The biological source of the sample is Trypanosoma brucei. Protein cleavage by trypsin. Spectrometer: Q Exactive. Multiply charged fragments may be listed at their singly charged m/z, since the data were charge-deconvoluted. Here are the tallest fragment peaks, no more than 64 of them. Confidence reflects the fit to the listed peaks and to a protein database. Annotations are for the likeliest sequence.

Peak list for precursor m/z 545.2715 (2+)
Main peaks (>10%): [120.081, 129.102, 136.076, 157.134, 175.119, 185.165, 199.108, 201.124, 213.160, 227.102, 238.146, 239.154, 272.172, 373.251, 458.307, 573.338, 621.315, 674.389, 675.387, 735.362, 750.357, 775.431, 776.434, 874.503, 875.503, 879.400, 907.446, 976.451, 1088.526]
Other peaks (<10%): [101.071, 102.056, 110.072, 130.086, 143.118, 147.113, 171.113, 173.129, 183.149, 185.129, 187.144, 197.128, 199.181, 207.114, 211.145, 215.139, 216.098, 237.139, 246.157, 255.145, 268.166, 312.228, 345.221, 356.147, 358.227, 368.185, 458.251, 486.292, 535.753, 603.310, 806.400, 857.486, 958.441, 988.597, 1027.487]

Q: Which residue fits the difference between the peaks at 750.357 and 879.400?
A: Gap 129.043: glutamate (E), residue mass 129.043.

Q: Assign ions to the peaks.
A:
  175.119 y1+ +R
  272.172 y2+ +P
  458.251 y3+ +W
  621.315 y4+ +Y
  750.357 y5+ +E
  879.400 y6+ +E
  976.451 y7+ +P
  211.145 b2+ +IP
  255.145 y2-NH3+
  958.441 y7-H2O+
  183.149 a2+
  356.147 internal PEE
  102.056 imm. E
  136.076 imm. Y

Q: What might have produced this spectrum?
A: IPEEYWPR
Assignment confidence: confident, 99%